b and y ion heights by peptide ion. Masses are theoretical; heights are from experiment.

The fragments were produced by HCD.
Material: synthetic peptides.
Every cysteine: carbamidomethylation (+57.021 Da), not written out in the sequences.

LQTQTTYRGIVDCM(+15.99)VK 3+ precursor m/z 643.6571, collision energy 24
{147.113, 2} "y1+"
{242.150, 31} "b2+"
{246.181, 1} "y2+"
{343.198, 3} "b3+"
{384.175, 1} "y6++"
{471.256, 1} "b4+"
{525.272, 1} "b9++"
{547.278, 1} "y9++"
{553.247, 4} "y4+"
{572.304, 1} "b5+"
{581.814, 1} "b10++"
{628.810, 2} "y10++"
{668.274, 2} "y5+"
{679.334, 5} "y11++"
{729.858, 14} "y12++"
{767.343, 4} "y6+"
{793.887, 13} "y13++"
{836.415, 2} "b7+"
{844.411, 100} "y14++"
{891.929, 1} "b15++"
{908.440, 6} "y15++"
{937.448, 1} "y8+"

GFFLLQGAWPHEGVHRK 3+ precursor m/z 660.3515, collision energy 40
{147.113, 89} "y1+"
{205.097, 63} "b2+"
{270.174, 10} "y4++"
{303.214, 11} "y2+"
{352.166, 67} "b3+"
{431.736, 53} "y7++"
{440.273, 10} "y3+"
{465.250, 14} "b4+"
{480.262, 56} "y8++"
{573.302, 11} "y9++"
{596.363, 59} "y5+"
{637.331, 17} "y11++"
{692.346, 9} "b12++"
{725.405, 48} "y6+"
{862.464, 28} "y7+"
{959.517, 100} "y8+"
{961.513, 16} "y16++"
{1145.596, 19} "y9+"
{1273.655, 17} "y11+"

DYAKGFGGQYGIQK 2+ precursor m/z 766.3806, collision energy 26
{147.113, 12} "y1+"
{275.171, 19} "y2+"
{279.098, 32} "b2+"
{350.135, 18} "b3+"
{388.255, 4} "y3+"
{445.277, 13} "y4+"
{478.230, 7} "b4+"
{535.251, 12} "b5+"
{544.246, 1} "b10++"
{572.757, 3} "b11++"
{591.817, 57} "y11++"
{608.340, 11} "y5+"
{627.336, 45} "y12++"
{629.299, 2} "b12++"
{682.320, 17} "b6+"
{693.328, 2} "b13++"
{708.867, 41} "y13++"
{736.399, 4} "y6+"
{739.341, 4} "b7+"
{793.420, 11} "y7+"
{796.362, 2} "b8+"
{850.442, 39} "y8+"
{924.421, 6} "b9+"
{997.510, 21} "y9+"
{1054.532, 100} "y10+"
{1087.484, 4} "b10+"
{1144.506, 7} "b11+"
{1182.627, 13} "y11+"
{1253.664, 5} "y12+"
{1257.590, 12} "b12+"
{1385.648, 6} "b13+"

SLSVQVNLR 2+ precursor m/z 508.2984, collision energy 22
{175.119, 5} "y1+"
{201.123, 78} "b2+"
{288.155, 24} "b3+"
{288.203, 4} "y2+"
{315.190, 9} "y5++"
{364.724, 6} "y6++"
{387.224, 7} "b4+"
{402.246, 21} "y3+"
{408.240, 33} "y7++"
{464.782, 5} "y8++"
{501.314, 33} "y4+"
{515.282, 5} "b5+"
{614.351, 2} "b6+"
{629.373, 66} "y5+"
{728.441, 22} "y6+"
{815.473, 100} "y7+"
{841.478, 1} "b8+"

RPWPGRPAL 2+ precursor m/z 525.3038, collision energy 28
{132.102, 10} "y1+"
{203.139, 6} "y2+"
{254.161, 13} "b2+"
{300.192, 80} "y3+"
{375.712, 65} "b6++"
{440.240, 15} "b3+"
{447.253, 7} "y8++"
{459.756, 24} "b8++"
{610.367, 28} "y6+"
{750.416, 11} "b6+"
{796.446, 14} "y7+"
{893.499, 100} "y8+"

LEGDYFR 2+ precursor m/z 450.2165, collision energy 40
{175.119, 100} "y1+"
{243.134, 11} "b2+"
{322.187, 18} "y2+"
{485.251, 61} "y3+"
{600.278, 4} "y4+"
{657.299, 50} "y5+"
{786.342, 32} "y6+"

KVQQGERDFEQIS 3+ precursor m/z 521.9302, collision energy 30
{106.050, 13} "y1+"
{219.134, 7} "y2+"
{228.171, 1} "b2+"
{356.229, 1} "b3+"
{413.730, 1} "b7++"
{471.244, 2} "b8++"
{484.288, 1} "b4+"
{544.778, 9} "b9++"
{609.299, 37} "b10++"
{673.328, 100} "b11++"
{729.870, 10} "b12++"
{941.480, 1} "b8+"
{1217.591, 2} "b10+"
{1345.650, 1} "b11+"

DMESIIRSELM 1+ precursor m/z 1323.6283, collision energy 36
{150.058, 1} "y1+"
{247.075, 14} "b2+"
{263.142, 3} "y2+"
{376.117, 23} "b3+"
{463.149, 38} "b4+"
{479.217, 1} "y4+"
{576.233, 20} "b5+"
{635.318, 12} "y5+"
{689.317, 10} "b6+"
{748.402, 9} "y6+"
{845.419, 26} "b7+"
{861.486, 7} "y7+"
{932.451, 5} "b8+"
{948.518, 55} "y8+"
{1061.493, 36} "b9+"
{1077.561, 11} "y9+"
{1174.577, 13} "b10+"
{1208.601, 100} "y10+"

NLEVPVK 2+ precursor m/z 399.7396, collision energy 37
{147.113, 55} "y1+"
{228.134, 7} "b2+"
{246.181, 24} "y2+"
{343.234, 100} "y3+"
{357.177, 4} "b3+"
{442.302, 21} "y4+"
{571.345, 7} "y5+"
{684.429, 1} "y6+"